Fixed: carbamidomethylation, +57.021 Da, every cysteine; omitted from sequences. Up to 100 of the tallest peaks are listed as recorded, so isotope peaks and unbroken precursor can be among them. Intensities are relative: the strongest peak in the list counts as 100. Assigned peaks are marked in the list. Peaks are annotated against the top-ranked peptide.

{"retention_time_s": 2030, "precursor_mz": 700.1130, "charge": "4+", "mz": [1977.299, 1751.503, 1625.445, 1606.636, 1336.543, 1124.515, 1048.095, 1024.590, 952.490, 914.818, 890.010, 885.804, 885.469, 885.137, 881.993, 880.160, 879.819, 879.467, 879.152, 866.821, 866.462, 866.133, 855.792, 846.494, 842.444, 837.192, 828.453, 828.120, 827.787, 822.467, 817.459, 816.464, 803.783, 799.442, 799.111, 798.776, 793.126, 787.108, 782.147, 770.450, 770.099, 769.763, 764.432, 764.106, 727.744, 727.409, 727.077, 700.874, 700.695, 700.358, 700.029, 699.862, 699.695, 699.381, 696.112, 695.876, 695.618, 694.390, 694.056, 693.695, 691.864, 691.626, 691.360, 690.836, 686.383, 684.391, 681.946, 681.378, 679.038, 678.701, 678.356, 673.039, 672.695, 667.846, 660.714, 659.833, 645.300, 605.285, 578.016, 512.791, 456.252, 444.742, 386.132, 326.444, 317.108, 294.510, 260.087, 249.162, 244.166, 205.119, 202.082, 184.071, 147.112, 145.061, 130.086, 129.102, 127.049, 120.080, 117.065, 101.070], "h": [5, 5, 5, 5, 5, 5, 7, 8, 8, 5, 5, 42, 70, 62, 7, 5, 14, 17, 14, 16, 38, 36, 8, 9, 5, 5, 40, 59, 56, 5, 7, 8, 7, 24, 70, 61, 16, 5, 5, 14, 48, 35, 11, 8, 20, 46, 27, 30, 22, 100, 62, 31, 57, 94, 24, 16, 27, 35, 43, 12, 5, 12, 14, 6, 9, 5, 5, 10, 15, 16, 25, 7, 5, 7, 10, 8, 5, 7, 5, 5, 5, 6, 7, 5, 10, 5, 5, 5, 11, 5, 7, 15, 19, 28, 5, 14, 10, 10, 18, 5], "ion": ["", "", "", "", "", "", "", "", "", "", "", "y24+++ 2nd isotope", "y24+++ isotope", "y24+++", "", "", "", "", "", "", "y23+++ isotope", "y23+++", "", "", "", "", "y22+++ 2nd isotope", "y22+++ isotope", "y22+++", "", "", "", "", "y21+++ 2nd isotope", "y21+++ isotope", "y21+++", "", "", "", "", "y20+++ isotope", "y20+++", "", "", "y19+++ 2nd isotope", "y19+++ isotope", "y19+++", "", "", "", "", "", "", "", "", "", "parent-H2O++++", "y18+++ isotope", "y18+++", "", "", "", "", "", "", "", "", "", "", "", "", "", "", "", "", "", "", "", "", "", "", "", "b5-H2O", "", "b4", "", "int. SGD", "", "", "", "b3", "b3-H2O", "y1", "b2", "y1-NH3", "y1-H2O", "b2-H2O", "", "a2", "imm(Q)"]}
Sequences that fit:
1. GSGDSSQVTQVSPQRIALRLRPDDSK [probable, 90%]
Modified residues: none | Mass error: -8.9 ppm | Intensity explained: 51% | Precursor neutral mass: 2796.423 Da

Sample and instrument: The sample material stems from Homo sapiens. Proteins were proteolysed with trypsin. Note that fragmentation was by HCD.